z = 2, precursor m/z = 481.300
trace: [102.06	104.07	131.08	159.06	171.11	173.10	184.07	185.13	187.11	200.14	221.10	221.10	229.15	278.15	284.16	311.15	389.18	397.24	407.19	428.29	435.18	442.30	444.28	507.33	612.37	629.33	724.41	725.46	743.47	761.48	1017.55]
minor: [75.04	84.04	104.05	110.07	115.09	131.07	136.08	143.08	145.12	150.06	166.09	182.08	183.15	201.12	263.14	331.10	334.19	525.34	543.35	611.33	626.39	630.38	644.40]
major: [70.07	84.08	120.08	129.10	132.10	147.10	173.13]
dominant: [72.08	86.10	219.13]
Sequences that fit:
1) SIKITTVSL (prob. 99%)
PTMs: none
Chemical formula: C43H80N10O14
Calculated monoisotopic mass: 960.5855 Da
Intensity explained: 53%
Bond coverage: 6 of 8
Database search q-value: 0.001
Observed mass: 960.585 Da
Residues whose order the peaks leave open: S1-I2, K3-I4
What each peak is: y1 = 132.10 | y2 = 219.13 | y7 = 761.48 | b2 = 201.12 | b4 = 442.30 | b5 = 543.35 | b6 = 644.40 | b7 = 743.47 | b5-H2O = 525.34 | b6-H2O = 626.39 | b7-H2O = 725.46 | a2 = 173.13 | internal VS = 187.11 | internal KITT = 444.28 | imm V = 72.08 | imm K-NH3 = 84.08 | imm L/I = 86.10

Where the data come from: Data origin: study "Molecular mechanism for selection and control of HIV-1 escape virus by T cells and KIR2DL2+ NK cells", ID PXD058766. The study covers Homo sapiens and Human immunodeficiency virus 1. Sample conditions: strain: CD4.221-C*12:02; material: B lymphoblastoid cells; treatment: HIV-1 NL4-3 PolV472A infection; genotype: virus Pol V472A mutant; time: 3 days post infection; extract: HLA class I peptides (W6/32 immunoprecipitation); fraction: even fraction pool. Take into account that no protease digestion was applied to these peptides. Analysis was carried out on Q Exactive HF.